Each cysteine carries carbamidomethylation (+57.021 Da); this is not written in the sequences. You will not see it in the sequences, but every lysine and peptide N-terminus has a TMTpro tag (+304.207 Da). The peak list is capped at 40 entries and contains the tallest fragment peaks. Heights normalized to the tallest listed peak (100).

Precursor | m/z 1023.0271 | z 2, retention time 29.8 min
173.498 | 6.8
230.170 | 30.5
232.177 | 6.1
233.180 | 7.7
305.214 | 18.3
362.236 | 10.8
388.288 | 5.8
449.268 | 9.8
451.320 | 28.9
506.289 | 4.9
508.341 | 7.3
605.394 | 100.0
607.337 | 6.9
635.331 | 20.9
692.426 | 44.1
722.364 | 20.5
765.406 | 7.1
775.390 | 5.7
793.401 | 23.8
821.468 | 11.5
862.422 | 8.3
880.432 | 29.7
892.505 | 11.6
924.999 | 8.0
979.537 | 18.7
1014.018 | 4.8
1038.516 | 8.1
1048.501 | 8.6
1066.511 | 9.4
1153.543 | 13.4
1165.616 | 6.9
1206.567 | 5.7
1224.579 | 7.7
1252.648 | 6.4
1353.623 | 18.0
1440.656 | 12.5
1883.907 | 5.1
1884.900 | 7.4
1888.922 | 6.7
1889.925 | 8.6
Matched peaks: whole tag 305.214; b1 362.236; b2 449.268; y1 451.320; b3 506.289; y2 508.341; y3 605.394; a4 607.337; b4 635.331; y4 692.426; b5 722.364; a6 765.406; b6-18 775.390; b6 793.401; y5 821.468; b7-18 862.422; b7 880.432; y6 892.505; y7 979.537; precursor-18^2 1014.018; a8 1038.516; b8-18 1048.501; b8 1066.511; b9 1153.543; y8 1165.616; b10-18 1206.567; b10 1224.579; y9 1252.648; b11 1353.623; b12 1440.656
Shortlist: {"GSGESASWSAESPGK": "99%"}
Mods: only the fixed ones
Formula: C75[13C]14H139N19[15N]4O31
Calculated monoisotopic mass: 2044.0358 Da
Error: +1.9 ppm
Matched intensity: 84%
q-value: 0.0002
From protein: GRB2-associated-binding protein 2 (Gab2, Q9EQH1)
Taxon: Rattus norvegicus
Neutral mass: 2044.040 Da

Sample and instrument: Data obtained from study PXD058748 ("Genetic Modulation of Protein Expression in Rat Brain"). The material is from Rattus norvegicus. Recorded for this sample: material: whole brain. The proteins underwent trypsin digestion. Setup: Orbitrap Fusion, HCD.